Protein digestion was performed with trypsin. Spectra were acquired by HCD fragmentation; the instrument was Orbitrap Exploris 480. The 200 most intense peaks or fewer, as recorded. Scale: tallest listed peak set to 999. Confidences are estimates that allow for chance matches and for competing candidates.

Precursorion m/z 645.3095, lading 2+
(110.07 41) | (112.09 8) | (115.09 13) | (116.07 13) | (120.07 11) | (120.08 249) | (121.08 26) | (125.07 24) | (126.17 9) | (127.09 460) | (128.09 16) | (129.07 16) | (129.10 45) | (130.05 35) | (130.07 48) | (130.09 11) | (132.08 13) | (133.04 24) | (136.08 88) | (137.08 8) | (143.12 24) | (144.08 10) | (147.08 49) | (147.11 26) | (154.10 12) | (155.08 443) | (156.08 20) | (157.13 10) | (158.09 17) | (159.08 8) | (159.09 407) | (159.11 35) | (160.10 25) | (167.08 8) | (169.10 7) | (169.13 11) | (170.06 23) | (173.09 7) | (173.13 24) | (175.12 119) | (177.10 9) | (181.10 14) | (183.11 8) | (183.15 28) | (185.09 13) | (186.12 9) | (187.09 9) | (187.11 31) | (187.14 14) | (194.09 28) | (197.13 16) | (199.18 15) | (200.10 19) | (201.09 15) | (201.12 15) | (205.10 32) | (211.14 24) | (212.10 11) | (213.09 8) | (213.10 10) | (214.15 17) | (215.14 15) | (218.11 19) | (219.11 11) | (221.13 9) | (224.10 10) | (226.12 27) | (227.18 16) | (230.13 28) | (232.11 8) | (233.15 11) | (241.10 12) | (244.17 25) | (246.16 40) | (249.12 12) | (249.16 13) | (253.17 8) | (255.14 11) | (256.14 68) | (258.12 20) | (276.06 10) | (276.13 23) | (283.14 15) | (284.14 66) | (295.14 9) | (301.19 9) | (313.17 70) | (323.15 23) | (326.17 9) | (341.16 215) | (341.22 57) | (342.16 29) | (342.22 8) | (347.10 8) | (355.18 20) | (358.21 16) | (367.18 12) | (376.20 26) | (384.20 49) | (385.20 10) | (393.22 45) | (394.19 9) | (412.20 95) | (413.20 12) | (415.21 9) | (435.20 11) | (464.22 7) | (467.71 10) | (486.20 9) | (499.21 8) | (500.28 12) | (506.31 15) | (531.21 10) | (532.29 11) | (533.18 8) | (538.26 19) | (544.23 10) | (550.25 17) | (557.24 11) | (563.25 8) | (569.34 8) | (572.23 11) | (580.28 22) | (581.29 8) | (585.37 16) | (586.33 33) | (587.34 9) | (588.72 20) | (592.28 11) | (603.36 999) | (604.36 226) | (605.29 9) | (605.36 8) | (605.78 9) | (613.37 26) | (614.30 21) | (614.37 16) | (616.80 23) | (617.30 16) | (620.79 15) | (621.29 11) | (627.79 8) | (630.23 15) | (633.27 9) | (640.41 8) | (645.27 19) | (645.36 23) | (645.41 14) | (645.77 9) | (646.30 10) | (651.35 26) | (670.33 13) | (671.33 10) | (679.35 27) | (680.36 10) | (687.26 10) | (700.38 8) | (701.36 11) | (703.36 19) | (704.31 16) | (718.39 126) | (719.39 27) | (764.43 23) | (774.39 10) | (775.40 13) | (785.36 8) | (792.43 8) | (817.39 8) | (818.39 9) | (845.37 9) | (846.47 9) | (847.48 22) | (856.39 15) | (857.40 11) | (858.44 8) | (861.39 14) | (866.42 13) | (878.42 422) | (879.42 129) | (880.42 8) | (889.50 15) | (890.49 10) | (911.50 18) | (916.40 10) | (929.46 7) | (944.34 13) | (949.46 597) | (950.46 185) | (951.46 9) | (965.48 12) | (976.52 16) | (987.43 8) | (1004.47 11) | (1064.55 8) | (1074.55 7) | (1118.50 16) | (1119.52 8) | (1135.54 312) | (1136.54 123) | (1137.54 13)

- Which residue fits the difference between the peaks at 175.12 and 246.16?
  Delta = 71.04; match: alanine (A) (residue mass 71.04).

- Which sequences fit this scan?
  GPWAC(+57.02)DPIFAR - near certain, 99%

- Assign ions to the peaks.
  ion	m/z
y5	603.36
y8	949.46
a2	127.09
b2	155.08
y7	878.42
immonium W	159.09
y9	1135.54
immonium F	120.08
y5 13C	604.36
b3	341.16
y8 13C	950.46
y7 13C	879.42
y6	718.39
y9 13C	1136.54
y1	175.12
b4	412.20
a3	313.17
internal-PW-CO	256.14
internal-PW	284.14
a4	384.20
y3	393.22
y2	246.16
y5-NH3	586.33
b3 13C	342.16
internal-PI-CO	183.15
internal-WA-CO	230.13
y6 13C	719.39
y3-NH3	376.20
immonium F 13C	121.08
immonium W 13C	160.10
immonium C(cam)	133.04
internal-PI	211.14
y10++	616.80
b3-H2O	323.15
b2 13C	156.08
internal-WA	258.12
internal-PWA	355.18
y1-NH3	158.09
a2 13C	128.09
internal-PIF	358.21
y10++ 13C	617.30
y9-NH3	1118.50
internal-PWAC(+57.02)D	630.23
y4	506.31
y7-NH3	861.39
internal-DP-CO	185.09
y9 13C2	1137.54
b4 13C	413.20
internal-FA	219.11
b5	572.23
y6-NH3	701.36
a5	544.23
internal-C(+57.02)D	276.06
a4 13C	385.20
b6	687.26
internal-C(+57.02)DPI	486.20
y8 13C2	951.46
y5-NH3 13C	587.34
internal-DPI	326.17
b4-H2O	394.19
y9-NH3 13C	1119.52
internal-AC(+57.02)D	347.10
y7 13C2	880.42
internal-DP	213.09
y5 13C2	605.36
internal-WAC(+57.02)D	533.18
immonium R-NH3	112.09
y6-H2O	700.38

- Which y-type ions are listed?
  y1, y2, y3, y4, y5, y6, y7, y8, y9 and y10.

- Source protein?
  Retinal guanylyl cyclase 1 (GUCY2D, P55203), residues 65 to 75.

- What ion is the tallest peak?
  m/z 603.36 is labelled y5, which refers to the last 5 residues (PIFAR), charge 1+.